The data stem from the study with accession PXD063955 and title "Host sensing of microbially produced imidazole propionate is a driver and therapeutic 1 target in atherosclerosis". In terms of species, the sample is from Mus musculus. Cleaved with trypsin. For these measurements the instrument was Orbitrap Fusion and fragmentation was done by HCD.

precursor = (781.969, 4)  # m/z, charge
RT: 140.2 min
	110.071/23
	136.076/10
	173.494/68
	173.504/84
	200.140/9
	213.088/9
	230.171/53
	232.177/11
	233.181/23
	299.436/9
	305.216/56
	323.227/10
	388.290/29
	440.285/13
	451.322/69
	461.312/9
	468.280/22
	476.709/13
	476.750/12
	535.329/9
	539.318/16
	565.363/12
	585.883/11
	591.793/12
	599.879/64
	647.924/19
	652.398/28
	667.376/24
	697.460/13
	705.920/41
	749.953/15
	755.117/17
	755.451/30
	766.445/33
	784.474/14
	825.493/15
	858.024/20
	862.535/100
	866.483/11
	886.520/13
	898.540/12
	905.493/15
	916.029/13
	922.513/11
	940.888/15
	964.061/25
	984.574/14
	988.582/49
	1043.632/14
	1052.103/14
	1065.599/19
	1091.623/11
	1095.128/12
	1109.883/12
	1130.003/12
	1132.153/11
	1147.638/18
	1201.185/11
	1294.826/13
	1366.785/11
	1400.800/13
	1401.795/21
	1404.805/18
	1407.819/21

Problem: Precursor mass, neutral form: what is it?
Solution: 3123.847 Da, found by subtracting 1.00728 from the m/z and multiplying the difference by 4.

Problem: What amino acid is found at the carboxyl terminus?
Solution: K, that is, lysine.

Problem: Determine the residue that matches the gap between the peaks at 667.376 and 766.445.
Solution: Taking the difference yields 99.069, in agreement with valine (V), residue mass 99.068.

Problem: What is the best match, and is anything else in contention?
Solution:
1. [TMTpro]-YAQVK[TMTpro]PDGTYVK[TMTpro]PLSNK[TMTpro] (confidence 99%)

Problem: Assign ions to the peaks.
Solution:
| m/z | ion |
|---|---|
| 451.32 | y1 |
| 565.36 | y2 |
| 652.40 | y3 |
| 862.54 | y5 |
| 647.92 | y6^2 |
| 697.46 | y7^2 |
| 858.02 | y10^2 |
| 964.06 | y12^2 |
| 468.28 | b1 |
| 539.32 | b2 |
| 667.38 | b3 |
| 766.45 | b4 |
| 599.88 | b5^2 |
| 705.92 | b7^2 |
| 866.48 | b10^2 |
| 755.12 | b12^3 |
| 440.29 | a1 |
| 213.09 | int(PD) |
| 136.08 | imm. Y |
| 305.22 | intact tag |
| 755.45 | b12^3 M+1 |

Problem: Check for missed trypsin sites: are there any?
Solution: No missed sites.

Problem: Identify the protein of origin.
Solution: Peroxisomal acyl-coenzyme A oxidase 1 (Acox1, Q9R0H0), residues 256 to 272 (other genes whose proteins hold it: 2).

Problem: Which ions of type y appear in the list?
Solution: y1, y2, y3, y5, y6, y7, y10 and y12.